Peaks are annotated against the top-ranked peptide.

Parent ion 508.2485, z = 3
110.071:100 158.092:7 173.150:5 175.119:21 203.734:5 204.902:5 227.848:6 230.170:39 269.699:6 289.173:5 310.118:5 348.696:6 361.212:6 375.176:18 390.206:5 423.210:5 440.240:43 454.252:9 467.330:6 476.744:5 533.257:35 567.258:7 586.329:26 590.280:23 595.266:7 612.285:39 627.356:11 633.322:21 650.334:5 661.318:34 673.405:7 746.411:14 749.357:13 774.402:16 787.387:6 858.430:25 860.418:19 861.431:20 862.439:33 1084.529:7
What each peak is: {"imm(H)": 110.071, "y1-NH3": 158.092, "y1": 175.119, "tag ion": 230.170, "int HGD": 310.118, "b1": 361.212, "y6(2+)": 375.176, "y3-NH3": 423.210, "y3": 440.240, "b3": 533.257, "b4": 590.280, "y5-NH3": 595.266, "y5": 612.285, "a5": 633.322, "b5": 661.318, "a6": 746.411, "b6": 774.402, "y7": 862.439}
Proposed peptide: [+229.1629]-MGN[+0.9840]GALHGDHQR (prob. 0.98)
PTMs: a TMT 6/10/11-plex tag on the N-terminus and deamidation on N3 | Chemical formula: C59[13C]4H100N21[15N]O20S | Mass error: -4.8 ppm | Cleavages seen: 8 of 11 | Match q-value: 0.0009 | Measured neutral mass: 1521.724 Da | Order not shown by the fragments: G2-N3, G8-D9, H10-Q11

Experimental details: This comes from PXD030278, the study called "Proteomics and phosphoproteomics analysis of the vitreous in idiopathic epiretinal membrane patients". Sample: Homo sapiens. Recorded for this sample: material: vitreous humor. Protease used: trypsin. The mass spectrometer used was Orbitrap Exploris 480, with HCD as the fragmentation method.